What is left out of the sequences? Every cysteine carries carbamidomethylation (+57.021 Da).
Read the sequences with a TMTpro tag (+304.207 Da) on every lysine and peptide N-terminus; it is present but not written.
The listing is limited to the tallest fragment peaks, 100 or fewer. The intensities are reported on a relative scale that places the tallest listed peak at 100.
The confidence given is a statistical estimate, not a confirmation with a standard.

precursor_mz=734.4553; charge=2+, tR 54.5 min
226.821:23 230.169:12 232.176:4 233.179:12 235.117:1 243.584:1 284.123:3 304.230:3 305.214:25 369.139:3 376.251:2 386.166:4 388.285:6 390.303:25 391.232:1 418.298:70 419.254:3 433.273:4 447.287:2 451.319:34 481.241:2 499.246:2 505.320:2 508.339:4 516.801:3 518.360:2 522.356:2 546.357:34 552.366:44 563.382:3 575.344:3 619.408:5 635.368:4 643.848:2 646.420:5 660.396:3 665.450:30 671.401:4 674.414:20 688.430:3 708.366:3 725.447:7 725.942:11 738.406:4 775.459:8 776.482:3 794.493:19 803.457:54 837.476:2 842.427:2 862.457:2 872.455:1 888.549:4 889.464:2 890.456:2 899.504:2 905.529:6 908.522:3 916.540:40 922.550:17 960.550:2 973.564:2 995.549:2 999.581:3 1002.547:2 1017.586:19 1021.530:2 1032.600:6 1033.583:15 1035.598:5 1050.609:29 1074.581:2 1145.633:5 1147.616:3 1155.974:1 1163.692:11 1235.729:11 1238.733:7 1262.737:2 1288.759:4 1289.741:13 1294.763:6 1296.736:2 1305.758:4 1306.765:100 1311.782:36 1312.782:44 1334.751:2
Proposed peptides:
- IQQEITK 0.99
PTMs: only the fixed ones
Formula: C53[13C]14H116N12[15N]4O19
Calculated mass: 1466.8954 Da
Bonds covered: 6 of 6
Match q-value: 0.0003
Protein: UvrABC system protein B (uvrB, Q6MKS1)
Species: Bdellovibrio bacteriovorus
Residues the ladder does not order: none
Fragment matches: b1 (418.298); b4 (803.457); y2 (552.366); b5 (916.540); y1 (451.319); b2 (546.357); y3 (665.450); y6 (1050.609); a1 (390.303); cleaved tag (305.214); b3 (674.414); y4 (794.493); b6 (1017.586); y5 (922.550); y6-NH3 (1033.583); precursor-NH3++ (725.942); a4 (775.459); precursor-H2O++ (725.447); y6-H2O (1032.600); y5-NH3 (905.529); a3 (646.420); a5 (888.549); internal QQE (386.166); y6-H2O++ (516.801); y4-H2O (776.482); b6-H2O (999.581); a2 (518.360)

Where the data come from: The sample derives from Bdellovibrio bacteriovorus HD100. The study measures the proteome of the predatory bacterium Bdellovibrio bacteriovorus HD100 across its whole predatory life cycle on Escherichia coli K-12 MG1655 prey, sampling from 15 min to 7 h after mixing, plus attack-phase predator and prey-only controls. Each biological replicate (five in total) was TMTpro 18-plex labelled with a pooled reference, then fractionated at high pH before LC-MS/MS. Sample details: strain: HD100 and K-12 MG1655; material: cell pellet; genotype: wild type; medium: Ca/HEPES buffer. The enzyme used for digestion was trypsin. Instrument = Orbitrap Fusion Lumos.